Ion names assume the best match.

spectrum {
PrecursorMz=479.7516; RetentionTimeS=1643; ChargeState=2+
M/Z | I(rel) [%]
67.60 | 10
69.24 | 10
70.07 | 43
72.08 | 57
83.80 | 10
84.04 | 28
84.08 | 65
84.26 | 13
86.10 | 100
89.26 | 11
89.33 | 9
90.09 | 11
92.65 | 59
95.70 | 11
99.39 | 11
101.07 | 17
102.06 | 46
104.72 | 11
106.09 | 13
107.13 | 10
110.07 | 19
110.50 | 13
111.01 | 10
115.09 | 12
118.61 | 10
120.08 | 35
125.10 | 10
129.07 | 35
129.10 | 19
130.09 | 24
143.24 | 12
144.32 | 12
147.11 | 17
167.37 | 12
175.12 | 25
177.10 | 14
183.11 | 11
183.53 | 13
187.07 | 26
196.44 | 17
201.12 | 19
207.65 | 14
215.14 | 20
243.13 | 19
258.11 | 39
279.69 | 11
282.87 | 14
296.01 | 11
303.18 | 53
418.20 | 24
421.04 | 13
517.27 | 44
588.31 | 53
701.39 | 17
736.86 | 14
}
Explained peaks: 175.12 y1 +R; 303.18 y3 +AG; 418.20 y4 +D; 517.27 y5 +V; 588.31 y6 +A; 701.39 y7 +L; 129.07 b2 +AG; 258.11 b3 +E; 101.07 a2; 72.08 Imm-V; 84.04 Imm-E-H2O; 86.10 Imm-L/I; 102.06 Imm-E
Proposed peptides:
1) AGELAVDAGR (confidence 99%)
Calculated mass: 957.4880 Da
Share of listed intensity explained: 43%
From protein: GTPase IMAP family member 4-like (LOC115595766, A0A671XD59)
Position in protein: 418-427
Taxon: Sparus aurata
Order not shown by the fragments: A1-G2, A8-G9

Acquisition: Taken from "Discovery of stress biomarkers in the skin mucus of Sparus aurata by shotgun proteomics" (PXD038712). Species: Sparus aurata. Sample details: material: skin mucus; treatment: hypoxia. Proteolysis: trypsin. Run on Q Exactive.